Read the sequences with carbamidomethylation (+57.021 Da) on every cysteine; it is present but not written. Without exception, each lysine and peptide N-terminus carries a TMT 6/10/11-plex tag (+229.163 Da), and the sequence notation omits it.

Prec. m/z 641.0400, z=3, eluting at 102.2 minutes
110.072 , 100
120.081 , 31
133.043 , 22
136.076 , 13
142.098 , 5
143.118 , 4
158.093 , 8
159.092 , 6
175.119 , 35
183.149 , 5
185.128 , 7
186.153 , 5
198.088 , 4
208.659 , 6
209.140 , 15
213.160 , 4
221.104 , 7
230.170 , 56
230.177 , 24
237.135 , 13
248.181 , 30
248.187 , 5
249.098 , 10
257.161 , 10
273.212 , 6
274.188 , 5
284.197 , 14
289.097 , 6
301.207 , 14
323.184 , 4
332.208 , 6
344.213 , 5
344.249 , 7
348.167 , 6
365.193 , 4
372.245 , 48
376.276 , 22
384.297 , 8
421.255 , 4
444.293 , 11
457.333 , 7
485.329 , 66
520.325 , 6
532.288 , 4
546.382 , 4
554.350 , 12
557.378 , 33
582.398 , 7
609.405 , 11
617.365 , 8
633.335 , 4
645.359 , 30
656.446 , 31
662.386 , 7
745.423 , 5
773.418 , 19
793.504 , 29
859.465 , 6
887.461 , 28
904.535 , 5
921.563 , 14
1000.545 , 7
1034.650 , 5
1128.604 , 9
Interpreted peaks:
- immonium H, 110.07
- immonium C(cam), 133.04
- y1-NH3, 158.09
- y1, 175.12
- internal AI, 185.13
- internal HV-CO, 209.14
- internal VL, 213.16
- whole tag, 230.17
- internal HV, 237.14
- y2-NH3, 257.16
- a1, 273.21
- y2, 274.19
- internal VLA, 284.20
- internal CQ, 289.10
- b1, 301.21
- a2, 344.25
- internal QHV, 365.19
- b2, 372.25
- internal HVLA, 421.26
- y4, 444.29
- a3, 457.33
- b3, 485.33
- y5, 557.38
- a4, 617.37
- b9^2+, 633.34
- b4, 645.36
- y6, 656.45
- a5, 745.42
- b5, 773.42
- y7, 793.50
- a6, 859.47
- b6, 887.46
- y8-NH3, 904.54
- y8, 921.56
- b7, 1000.55
- y9, 1034.65
- b8, 1128.60
Sequence: AAICQNLQHVLAVVR 99%
Modified residues: only the fixed ones; Elemental formula: C81[13C]4H146N25[15N]O22S; Monoisotopic mass: 1920.0930 Da; Precursor mass error: +2.7 ppm; Explained intensity: 73%; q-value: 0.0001; From protein: Tonsoku-like protein (TONSL, Q96HA7); Protein positions: 280-294; Neutral mass: 1920.098 Da; Stretches of unproven order: A12-V13

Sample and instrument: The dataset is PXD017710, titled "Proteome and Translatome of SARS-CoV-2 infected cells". Sample from Homo sapiens. Experimental condition: run type: fraction series; material: cells; fraction: 8. The digesting enzyme was trypsin. For these measurements the instrument was Q Exactive HF and fragmentation was done by HCD.